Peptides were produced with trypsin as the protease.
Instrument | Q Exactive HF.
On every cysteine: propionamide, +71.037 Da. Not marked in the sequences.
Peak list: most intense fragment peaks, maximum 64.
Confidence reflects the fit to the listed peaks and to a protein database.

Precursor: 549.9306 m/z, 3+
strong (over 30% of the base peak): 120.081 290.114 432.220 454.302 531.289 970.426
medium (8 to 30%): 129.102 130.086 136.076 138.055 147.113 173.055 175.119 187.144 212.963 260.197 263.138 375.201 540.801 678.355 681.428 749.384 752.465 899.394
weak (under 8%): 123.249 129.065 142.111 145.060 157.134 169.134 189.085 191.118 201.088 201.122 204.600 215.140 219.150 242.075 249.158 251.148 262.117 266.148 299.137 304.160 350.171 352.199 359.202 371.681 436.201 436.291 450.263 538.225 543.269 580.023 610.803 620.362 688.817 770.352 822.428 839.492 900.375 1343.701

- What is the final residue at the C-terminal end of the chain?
  That is arginine (R).

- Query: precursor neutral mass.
  1646.770 Da, the result of (m/z minus 1.00728) times 3.

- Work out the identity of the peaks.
  120.081 [imm F], 129.065 [int(GA)], 175.119 [y1+], 187.144 [int(TI-CO)], 201.088 [int(EA)], 215.140 [int(TI)], 251.148 [int(IH)], 266.148 [y5++], 304.160 [y2+], 352.199 [int(TIH)], 375.201 [y3+], 432.220 [y4+], 531.289 [y5+], 678.355 [y6+], 749.384 [y7+], 770.352 [b7+], 899.394 [b8+], 970.426 [b9+]

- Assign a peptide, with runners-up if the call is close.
  AM[Oxidation]TIHEAEAFVGAER
P(correct): 0.99
Runners-up: nothing close

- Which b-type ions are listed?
  b7, b8 and b9.

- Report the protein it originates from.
  Plexin-B2 (PLXNB2, G3X755), residues 1222 to 1236.